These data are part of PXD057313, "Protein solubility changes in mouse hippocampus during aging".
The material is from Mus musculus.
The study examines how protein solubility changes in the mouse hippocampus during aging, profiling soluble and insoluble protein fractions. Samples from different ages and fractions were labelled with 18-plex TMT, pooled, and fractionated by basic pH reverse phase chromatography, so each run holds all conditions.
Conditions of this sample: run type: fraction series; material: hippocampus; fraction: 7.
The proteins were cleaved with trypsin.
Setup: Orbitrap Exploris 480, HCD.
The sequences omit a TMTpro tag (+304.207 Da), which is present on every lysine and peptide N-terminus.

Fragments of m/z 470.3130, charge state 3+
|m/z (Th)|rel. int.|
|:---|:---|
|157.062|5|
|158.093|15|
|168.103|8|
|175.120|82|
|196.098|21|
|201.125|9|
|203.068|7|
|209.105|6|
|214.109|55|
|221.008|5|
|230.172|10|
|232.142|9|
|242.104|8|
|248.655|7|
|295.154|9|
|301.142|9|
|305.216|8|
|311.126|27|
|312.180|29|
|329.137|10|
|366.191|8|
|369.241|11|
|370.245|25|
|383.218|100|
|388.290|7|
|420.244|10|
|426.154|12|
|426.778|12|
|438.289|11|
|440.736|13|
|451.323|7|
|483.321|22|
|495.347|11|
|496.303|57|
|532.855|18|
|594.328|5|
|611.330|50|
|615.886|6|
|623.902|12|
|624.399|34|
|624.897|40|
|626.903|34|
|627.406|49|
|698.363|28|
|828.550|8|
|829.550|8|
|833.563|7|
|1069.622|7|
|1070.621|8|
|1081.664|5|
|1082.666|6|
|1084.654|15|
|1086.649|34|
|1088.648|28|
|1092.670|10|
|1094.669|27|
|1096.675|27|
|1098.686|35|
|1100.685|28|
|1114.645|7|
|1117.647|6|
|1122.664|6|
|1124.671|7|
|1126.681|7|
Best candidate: DKLVIGR
Probability correct: 90%
Modified residues: only the fixed ones
Error: +8.0 ppm
Backbone bonds with an ion: 6 of 6
Protein's organism: Mus musculus
What each peak is: 175.120 (y1), 232.142 (y2), 495.347 (y6 2+), 420.244 (b1), 426.778 (b2 2+), 483.321 (b3 2+), 532.855 (b4 2+), 158.093 (y1-NH3), 305.216 (whole tag)